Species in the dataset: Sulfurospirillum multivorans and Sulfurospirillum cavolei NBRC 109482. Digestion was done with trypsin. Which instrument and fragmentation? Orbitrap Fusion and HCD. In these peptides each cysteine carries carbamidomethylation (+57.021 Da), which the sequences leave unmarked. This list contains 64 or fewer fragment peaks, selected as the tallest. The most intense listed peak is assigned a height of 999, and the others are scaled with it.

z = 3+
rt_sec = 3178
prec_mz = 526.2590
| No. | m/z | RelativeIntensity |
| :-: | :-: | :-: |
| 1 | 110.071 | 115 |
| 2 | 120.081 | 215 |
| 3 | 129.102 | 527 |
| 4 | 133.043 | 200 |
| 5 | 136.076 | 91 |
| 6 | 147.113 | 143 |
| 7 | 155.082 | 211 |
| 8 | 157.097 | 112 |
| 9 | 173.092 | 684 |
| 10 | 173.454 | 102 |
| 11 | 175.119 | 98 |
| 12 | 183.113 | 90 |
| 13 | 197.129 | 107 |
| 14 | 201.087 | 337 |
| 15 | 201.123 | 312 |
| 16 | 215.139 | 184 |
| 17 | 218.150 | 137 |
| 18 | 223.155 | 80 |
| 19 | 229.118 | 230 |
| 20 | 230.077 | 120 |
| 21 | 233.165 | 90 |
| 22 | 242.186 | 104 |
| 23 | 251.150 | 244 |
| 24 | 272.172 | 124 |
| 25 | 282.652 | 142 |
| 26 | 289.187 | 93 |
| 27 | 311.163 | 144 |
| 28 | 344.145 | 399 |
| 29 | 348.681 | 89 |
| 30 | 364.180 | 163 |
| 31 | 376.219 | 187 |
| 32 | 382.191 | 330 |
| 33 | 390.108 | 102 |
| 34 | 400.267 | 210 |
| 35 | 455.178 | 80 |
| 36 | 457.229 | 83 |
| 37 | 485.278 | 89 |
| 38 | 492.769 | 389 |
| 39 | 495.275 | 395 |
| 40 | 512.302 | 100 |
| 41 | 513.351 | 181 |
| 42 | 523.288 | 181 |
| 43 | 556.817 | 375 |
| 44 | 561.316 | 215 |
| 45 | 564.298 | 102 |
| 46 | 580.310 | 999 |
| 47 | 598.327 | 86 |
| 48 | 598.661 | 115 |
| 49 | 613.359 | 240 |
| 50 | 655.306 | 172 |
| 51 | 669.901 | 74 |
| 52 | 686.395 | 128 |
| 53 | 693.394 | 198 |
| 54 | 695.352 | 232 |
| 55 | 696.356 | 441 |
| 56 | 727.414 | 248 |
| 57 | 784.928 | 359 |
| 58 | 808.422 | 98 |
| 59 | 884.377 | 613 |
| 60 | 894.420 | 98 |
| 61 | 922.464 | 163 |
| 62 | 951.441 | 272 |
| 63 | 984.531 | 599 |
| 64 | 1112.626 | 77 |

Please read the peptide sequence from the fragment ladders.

The precursor at m/z 526.2590 with charge 3+ has a neutral mass of 1575.755 Da.

y-ion series, C-terminus onward, starting at 19.018 (water plus a proton):
y1 147.113: +128.095 = K
y2 218.150: +71.037 = A
y3 289.187: +71.037 = A
y4 376.219: +87.032 = S
y5 523.288: +147.069 = F
y6 580.310: +57.022 = G
y7 693.394: +113.084 = L/I
y8 808.422: +115.028 = D
y ion 922.464: +114.042 = perhaps N, or G + G
Step from the last y ion to MH+: 654.30 = an unresolved gap

b ions, from the N-terminus, starting at a proton (1.007):
b2 251.150: +250.143 = possibly H + L/I
b3 382.191: +131.041 = M
b4 495.275: +113.084 = L/I
b5 655.306: +160.031 = C(+57.02)
b ion 884.377: +229.071 = possibly D + N

These singly charged ions give only part of the sequence: <gap 250.143>MLC<gap 114.042>DLGFSAAK. Mass does not tell L from I, so L stands for either.

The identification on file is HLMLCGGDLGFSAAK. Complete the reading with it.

The gap of 250.143 is HL, calculated 250.143.
The gap of 114.042 is GG, calculated 114.043.
The peptide's calculated mass is 1575.754 Da.

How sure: very strong
Interpreted peaks:
| m/z | ion |
|---|---|
| 110.071 | Imm-H |
| 120.081 | Imm-F |
| 129.102 | y1-H2O |
| 133.043 | Imm-C(cam) |
| 147.113 | y1 |
| 201.123 | y2-NH3 |
| 218.150 | y2 |
| 223.155 | a2 |
| 230.077 | internal-GGD |
| 251.150 | b2 |
| 289.187 | y3 |
| 364.180 | b3-H2O |
| 376.219 | y4 |
| 382.191 | b3 |
| 390.108 | internal-CGGD |
| 495.275 | b4 |
| 523.288 | y5 |
| 580.310 | y6 |
| 655.306 | b5 |
| 693.394 | y7 |
| 808.422 | y8 |
| 884.377 | b8 |
| 922.464 | y10 |